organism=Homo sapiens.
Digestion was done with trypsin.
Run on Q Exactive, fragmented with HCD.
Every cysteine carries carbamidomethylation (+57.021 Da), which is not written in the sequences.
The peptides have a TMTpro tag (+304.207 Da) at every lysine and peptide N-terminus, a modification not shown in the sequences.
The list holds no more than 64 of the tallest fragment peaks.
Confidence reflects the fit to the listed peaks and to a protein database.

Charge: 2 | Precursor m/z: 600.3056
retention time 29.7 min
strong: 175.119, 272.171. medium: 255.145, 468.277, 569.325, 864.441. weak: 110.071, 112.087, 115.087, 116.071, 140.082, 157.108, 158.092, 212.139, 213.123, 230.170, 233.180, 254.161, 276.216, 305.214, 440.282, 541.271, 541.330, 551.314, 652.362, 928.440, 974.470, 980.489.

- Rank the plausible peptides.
  YTM[+15.9949]PDPR (0.98)

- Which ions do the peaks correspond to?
  112.087: R-NH3 immonium, 157.108: y1-H2O+, 158.092: y1-NH3+, 175.119: y1+, 254.161: y2-H2O+, 255.145: y2-NH3+, 272.171: y2+, 305.214: whole tag, 440.282: a1+, 468.277: b1+, 541.330: a2+, 551.314: b2-H2O+, 569.325: b2+, 652.362: b3-CH4SO+, 864.441: b5-CH4SO+, 928.440: b5+

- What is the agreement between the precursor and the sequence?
  theoretical_mz=600.3061; error=-0.9 ppm.

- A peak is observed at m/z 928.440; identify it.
  At m/z 928.440: b5+, corresponding to the first 5 residues (YTMPD), charge 1+.

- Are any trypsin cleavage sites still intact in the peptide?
  None.

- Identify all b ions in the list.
  b1, b2 and b5.